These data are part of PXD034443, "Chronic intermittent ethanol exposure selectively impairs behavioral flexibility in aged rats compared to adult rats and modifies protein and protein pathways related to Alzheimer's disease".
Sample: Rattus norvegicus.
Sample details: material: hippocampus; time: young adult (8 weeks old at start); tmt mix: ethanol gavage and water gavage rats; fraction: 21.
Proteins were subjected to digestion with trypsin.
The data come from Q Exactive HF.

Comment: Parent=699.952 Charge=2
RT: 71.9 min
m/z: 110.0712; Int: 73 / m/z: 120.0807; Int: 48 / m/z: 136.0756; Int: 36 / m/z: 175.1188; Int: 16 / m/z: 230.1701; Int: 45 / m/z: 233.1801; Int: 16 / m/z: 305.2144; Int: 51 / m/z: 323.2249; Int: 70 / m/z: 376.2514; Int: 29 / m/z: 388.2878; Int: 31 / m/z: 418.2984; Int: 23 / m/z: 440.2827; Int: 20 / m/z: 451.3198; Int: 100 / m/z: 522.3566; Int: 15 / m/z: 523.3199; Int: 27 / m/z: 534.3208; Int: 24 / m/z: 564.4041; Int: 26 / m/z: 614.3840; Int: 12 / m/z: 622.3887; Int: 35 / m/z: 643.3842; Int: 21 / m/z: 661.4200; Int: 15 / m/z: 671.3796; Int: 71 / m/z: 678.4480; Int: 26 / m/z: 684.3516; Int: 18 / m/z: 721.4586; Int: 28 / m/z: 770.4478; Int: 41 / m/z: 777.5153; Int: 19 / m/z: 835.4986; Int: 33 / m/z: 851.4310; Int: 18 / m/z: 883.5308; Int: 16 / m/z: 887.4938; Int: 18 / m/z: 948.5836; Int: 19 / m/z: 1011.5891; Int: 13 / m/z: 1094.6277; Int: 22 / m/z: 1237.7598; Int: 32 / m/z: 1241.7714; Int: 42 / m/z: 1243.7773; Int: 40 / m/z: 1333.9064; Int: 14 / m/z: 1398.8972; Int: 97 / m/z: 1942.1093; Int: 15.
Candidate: (+304.21)-AFVVNIK(+304.21) (99%)
Mods: a TMTpro tag on the N-terminus and a TMTpro tag on K7 | Formula: C54[13C]14H113N11[15N]4O15 | Monoisotopic mass: 1397.8892 Da | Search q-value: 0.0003 | Organism: Rattus norvegicus | Neutral mass: 1397.889 Da | Order not fixed by the main ion series: none
Ions assigned: [(120.0807, "imm(F)"), (305.2144, "cleaved tag"), (376.2514, "b1"), (451.3198, "y1"), (523.3199, "b2"), (564.4041, "y2"), (622.3887, "b3"), (661.4200, "y3-NH3"), (678.4480, "y3"), (721.4586, "b4"), (777.5153, "y4"), (835.4986, "b5"), (948.5836, "b6"), (1398.8972, "parent")]